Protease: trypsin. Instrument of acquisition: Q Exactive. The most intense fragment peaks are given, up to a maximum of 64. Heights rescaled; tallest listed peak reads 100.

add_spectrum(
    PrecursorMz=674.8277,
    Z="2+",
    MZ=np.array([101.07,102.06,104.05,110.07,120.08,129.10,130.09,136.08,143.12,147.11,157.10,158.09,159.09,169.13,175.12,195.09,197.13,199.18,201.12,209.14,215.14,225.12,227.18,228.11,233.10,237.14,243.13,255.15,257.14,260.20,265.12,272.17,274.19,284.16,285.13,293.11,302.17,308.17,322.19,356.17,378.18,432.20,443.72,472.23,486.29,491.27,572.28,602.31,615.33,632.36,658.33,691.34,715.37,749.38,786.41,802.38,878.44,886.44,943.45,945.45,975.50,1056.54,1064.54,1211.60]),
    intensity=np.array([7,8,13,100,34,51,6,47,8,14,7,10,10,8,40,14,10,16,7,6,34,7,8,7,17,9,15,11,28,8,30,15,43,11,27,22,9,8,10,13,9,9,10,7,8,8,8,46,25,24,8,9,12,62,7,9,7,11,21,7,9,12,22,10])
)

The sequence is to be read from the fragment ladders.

For the precursor at m/z 674.8277 in charge state 2+, the neutral mass is 1347.641 Da.

y ladder, read from the C-terminal end, beginning with water plus a proton (19.018):
y1 175.12: +156.10 = R
y2 272.17: +97.05 = P
y3 432.20: +160.03 = C(+57.02)
y5 602.31: +170.11 = a mass that would fit A + V, or G + L/I
y6 749.38: +147.07 = F
y7 886.44: +137.06 = H
y8 943.45: +57.01 = G
y9 1056.54: +113.09 = L/I
Subtract the last y ion from the whole peptide (MH+): 292.11 = a mass that would fit E + Y

These singly charged ions give only part of the sequence: <gap 292.11>LGHF<gap 170.11>C[Carbamidomethyl]PR. L = Leu or Ile.

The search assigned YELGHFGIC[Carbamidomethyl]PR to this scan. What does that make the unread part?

292.11: YE, 292.106 by calculation
170.11: GI, 170.106 by calculation
The whole peptide comes to 1347.639 Da, against 1347.641 measured.

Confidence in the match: 99%
Annotated peaks: 110.07 (imm H) | 749.38 (y6) | 136.08 (imm Y) | 602.31 (y5) | 175.12 (y1) | 215.14 (internal EL-CO) | 120.08 (imm F) | 265.12 (a2) | 257.14 (internal HF-CO) | 285.13 (internal HF) | 293.11 (b2) | 943.45 (y8) | 272.17 (y2) | 243.13 (internal EL) | 195.09 (internal GH) | 1056.54 (y9) | 255.15 (y2-NH3) | 886.44 (y7) | 443.72 (y7(2+)) | 158.09 (y1-NH3) | 432.20 (y3) | 308.17 (internal LGH) | 102.06 (imm E) | 472.23 (y8(2+)) | 225.12 (internal EL-H2O)